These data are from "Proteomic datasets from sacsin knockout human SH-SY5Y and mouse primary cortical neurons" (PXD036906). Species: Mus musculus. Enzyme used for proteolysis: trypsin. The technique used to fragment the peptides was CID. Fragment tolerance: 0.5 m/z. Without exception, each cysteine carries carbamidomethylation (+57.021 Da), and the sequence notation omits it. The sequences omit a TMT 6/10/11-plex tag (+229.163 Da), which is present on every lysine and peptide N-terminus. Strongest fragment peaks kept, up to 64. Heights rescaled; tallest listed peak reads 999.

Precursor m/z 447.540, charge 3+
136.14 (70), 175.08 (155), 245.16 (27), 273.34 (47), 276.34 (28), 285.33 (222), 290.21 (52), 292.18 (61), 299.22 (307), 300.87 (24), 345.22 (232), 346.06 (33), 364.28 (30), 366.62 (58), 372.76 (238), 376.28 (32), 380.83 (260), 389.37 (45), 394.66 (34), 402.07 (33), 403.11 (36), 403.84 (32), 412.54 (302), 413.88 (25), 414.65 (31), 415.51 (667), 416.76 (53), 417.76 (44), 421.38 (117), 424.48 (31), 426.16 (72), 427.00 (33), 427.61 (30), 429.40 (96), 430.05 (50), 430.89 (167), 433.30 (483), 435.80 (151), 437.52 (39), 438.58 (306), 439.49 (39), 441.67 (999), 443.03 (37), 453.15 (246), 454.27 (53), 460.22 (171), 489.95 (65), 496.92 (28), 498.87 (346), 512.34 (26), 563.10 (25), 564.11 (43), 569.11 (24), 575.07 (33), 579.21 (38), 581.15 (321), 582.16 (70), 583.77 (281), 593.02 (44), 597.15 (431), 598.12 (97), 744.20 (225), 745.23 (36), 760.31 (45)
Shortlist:
#1 DDHYQYDR - 0.99
Explained intensity: 45%; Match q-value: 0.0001; Taxon: Mus musculus
Identified fragments:
136.14 70 imm(Y)
175.08 155 y1+
245.16 27 unknown
273.34 47 unknown
276.34 28 unknown
285.33 222 unknown
290.21 52 y2+
292.18 61 unknown
299.22 307 b3++
300.87 24 unknown
345.22 232 b1+
346.06 33 unknown
364.28 30 unknown
366.62 58 unknown
372.76 238 y5++
376.28 32 unknown
380.83 260 b4++
389.37 45 unknown
394.66 34 unknown
402.07 33 unknown
403.11 36 unknown
403.84 32 unknown
412.54 302 unknown
413.88 25 unknown
414.65 31 unknown
415.51 667 unknown
416.76 53 unknown
417.76 44 unknown
421.38 117 unknown
424.48 31 unknown
426.16 72 unknown
427.00 33 unknown
427.61 30 unknown
429.40 96 unknown
430.05 50 unknown
430.89 167 unknown
433.30 483 unknown
435.80 151 b5-H2O++
437.52 39 unknown
438.58 306 unknown
439.49 39 unknown
441.67 999 unknown
443.03 37 unknown
453.15 246 y3+
454.27 53 y3+ isotope
460.22 171 b2+
489.95 65 unknown
496.92 28 unknown
498.87 346 y7++
512.34 26 unknown
563.10 25 unknown
564.11 43 unknown
569.11 24 unknown
575.07 33 unknown
579.21 38 b3-H2O+
581.15 321 y4+
582.16 70 y4+ isotope
583.77 281 b7++
593.02 44 unknown
597.15 431 b3+
598.12 97 b3+ isotope
744.20 225 y5+
745.23 36 y5+ isotope
760.31 45 b4+